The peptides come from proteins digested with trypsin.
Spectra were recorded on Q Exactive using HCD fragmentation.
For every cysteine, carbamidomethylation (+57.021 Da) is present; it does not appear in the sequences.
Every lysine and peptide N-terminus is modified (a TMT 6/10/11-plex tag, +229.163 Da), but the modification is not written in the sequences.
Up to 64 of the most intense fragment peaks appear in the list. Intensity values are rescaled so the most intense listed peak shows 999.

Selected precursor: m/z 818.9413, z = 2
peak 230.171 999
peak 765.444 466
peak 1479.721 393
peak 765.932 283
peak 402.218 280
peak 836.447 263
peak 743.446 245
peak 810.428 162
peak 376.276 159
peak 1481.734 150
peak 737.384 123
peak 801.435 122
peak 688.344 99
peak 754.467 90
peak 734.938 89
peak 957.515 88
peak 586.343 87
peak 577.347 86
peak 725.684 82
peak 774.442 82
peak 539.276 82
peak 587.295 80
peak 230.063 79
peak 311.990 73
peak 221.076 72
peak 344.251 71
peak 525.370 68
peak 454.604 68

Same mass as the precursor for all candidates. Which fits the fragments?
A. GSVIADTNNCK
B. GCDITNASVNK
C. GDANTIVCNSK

GDANTIVCNSK, choice C. Series b and y, matched ions: 1 for A, 1 for B and 8 for C.

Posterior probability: 0.99
Peak labels:
* 230.171 = intact tag
* 376.276 = y1
* 402.218 = b2
* 577.347 = y3
* 587.295 = b4
* 688.344 = b5
* 737.384 = y4
* 801.435 = b6
* 810.428 = precursor-NH3^2
* 836.447 = y5